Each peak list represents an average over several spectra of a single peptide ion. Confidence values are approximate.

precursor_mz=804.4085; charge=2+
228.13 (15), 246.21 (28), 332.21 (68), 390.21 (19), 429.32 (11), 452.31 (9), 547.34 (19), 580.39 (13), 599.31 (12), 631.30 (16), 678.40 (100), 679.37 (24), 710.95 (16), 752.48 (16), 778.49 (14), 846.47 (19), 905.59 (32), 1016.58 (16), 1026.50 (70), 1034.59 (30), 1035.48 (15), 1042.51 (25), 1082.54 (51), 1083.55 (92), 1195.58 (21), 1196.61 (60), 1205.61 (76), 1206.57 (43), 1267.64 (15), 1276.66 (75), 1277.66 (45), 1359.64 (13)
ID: ALM[Oxidation]AGNEQVGFDLVK
Est. probability: 90%
Chemical formula: C70H114N18O23S
Calculated mass: 1606.8025 Da
Bonds covered: 6 of 14
Organism: Escherichia coli
Fragment matches: y2-H2O = 228.13 | y2 = 246.21 | b3 = 332.21 | y6 = 678.40 | y6 13C = 679.37 | y8 = 905.59 | y9-H2O = 1016.58 | y9 = 1034.59 | y9 13C = 1035.48 | y11 = 1205.61 | y11 13C = 1206.57 | y12 = 1276.66 | y12 13C = 1277.66

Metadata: Sample: Escherichia coli. Frag. method: HCD. The fragment scans are low resolution (about ±0.5 m/z).